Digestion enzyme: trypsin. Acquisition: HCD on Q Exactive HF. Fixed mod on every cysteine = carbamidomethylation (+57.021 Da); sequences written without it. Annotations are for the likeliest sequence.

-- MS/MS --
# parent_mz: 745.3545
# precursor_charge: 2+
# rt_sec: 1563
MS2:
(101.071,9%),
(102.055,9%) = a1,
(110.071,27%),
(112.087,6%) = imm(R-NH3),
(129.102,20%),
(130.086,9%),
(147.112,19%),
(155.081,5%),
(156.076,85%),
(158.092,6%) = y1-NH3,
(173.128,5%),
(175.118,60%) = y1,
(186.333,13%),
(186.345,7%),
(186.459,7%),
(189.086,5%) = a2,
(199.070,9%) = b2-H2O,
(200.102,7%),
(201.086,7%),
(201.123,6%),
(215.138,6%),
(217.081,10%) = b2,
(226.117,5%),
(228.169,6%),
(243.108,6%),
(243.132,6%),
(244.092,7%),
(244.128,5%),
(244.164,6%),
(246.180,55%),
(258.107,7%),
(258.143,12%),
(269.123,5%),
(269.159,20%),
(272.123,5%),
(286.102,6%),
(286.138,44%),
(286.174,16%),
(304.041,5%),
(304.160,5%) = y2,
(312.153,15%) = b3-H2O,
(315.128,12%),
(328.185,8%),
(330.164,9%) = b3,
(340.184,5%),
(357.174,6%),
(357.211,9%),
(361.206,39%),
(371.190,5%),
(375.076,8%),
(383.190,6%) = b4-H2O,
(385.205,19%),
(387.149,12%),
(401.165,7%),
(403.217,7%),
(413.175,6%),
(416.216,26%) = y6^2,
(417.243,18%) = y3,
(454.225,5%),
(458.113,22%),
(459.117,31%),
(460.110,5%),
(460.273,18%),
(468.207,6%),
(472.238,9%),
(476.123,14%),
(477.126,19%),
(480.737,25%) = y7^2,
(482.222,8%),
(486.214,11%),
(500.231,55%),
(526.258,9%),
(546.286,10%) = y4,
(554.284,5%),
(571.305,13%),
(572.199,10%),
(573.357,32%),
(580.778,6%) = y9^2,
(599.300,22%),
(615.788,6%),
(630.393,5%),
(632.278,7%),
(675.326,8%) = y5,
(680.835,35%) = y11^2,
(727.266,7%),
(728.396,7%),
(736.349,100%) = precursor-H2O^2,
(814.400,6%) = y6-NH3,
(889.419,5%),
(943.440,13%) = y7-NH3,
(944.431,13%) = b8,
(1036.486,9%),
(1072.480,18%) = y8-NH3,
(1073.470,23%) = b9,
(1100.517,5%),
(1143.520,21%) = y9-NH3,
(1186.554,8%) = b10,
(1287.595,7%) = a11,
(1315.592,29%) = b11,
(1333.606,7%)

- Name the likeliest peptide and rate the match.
  ESLAEEREELER
Probability: 99%